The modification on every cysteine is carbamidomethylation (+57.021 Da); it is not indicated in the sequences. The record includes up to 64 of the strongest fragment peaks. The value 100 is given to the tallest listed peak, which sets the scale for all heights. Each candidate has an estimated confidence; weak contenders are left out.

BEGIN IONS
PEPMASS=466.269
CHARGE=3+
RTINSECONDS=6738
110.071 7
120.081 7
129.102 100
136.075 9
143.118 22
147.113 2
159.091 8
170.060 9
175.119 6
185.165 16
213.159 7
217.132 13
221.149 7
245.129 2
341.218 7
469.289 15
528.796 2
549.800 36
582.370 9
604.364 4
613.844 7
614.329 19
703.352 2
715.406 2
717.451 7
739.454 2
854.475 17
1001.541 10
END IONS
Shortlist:
  GLKPFDELRPPK | probable, 95%
  GLKPFEDLRPPK | unlikely, 5%
Modifications: none; Elemental formula: C65H105N17O17; Explained intensity: 59%; Source protein: Iron ABC transporter, periplasmic iron-binding protein (PP_4881, Q88DE5); Neutral mass: 1395.785 Da; Order taken from the database: G1-L2, D6-R9
Peak identities (first sequence): imm. F = 120.081 | y1-H2O = 129.102 | a2 = 143.118 | y1 = 147.113 | y3 = 341.218 | b9++ = 528.796 | y9++ = 549.800 | y10++ = 613.844 | y7 = 854.475 | y8 = 1001.541

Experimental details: The material is from Pseudomonas putida KT2440. Recorded for this sample: strain: PaW85 (KT2440 isogenic); material: whole cells; genotype: wild type; medium: M9 glucose + casamino acids; time: mid-log phase. The peptides result from digestion with trypsin. The measurements were made on LTQ Orbitrap XL.